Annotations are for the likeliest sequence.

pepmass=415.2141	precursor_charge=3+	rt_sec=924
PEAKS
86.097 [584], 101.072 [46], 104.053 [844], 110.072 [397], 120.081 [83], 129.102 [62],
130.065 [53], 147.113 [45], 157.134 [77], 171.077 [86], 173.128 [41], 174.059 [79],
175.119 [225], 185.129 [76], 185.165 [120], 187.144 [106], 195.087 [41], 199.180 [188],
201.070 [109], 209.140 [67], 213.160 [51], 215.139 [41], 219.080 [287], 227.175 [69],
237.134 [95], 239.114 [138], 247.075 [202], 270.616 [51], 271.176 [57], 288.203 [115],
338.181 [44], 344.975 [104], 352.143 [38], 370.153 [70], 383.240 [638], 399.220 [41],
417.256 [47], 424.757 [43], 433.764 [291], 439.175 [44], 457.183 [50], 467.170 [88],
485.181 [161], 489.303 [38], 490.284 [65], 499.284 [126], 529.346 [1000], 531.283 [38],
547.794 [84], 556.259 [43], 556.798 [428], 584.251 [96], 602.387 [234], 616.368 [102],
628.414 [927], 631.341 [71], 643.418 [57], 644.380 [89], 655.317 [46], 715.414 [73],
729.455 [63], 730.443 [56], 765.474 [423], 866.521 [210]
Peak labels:
mz,ion
175.119,y1 +R
288.203,y2 +L
529.346,y4 +LQ
628.414,y5 +V
765.474,y6 +H
383.240,y6^2
866.521,y7 +T
433.764,y7^2
499.284,y8^2 +M
556.798,y9^2 +D
247.075,b2 +MD
271.176,y2-17
424.757,y7-18^2
490.284,y8-18^2
547.794,y9-18^2
219.080,a2
185.165,int VL-28
209.140,int HV-28
213.160,int VL
237.134,int HV
239.114,int TH
338.181,int THV
352.143,int MTH-18
370.153,int MTH
485.181,int DMTH
86.097,Imm-L/I
101.072,Imm-Q
104.053,Imm-M
110.072,Imm-H
Ranked matches:
#1 MDMTHVLQLR (prob. 50%)
#2 MDMTHVLQIR (prob. 50%)

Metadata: Environmental isolates cultivated from high-altitude Andean lakes were identified by tandem mass spectrometry proteotyping and compared with 16S rRNA gene sequencing. This dataset holds the shotgun proteome of isolate SS13, a potential new genus related to Chromatiaceae/Alteromonadaceae, searched against a Rheinheimera pan-proteome and its own genome-derived database. Recorded for this sample: organism: unclassified Chromatiaceae bacterium; strain: isolate SS13; material: cells. Protein digestion was performed with trypsin. Instrument used: Q Exactive HF.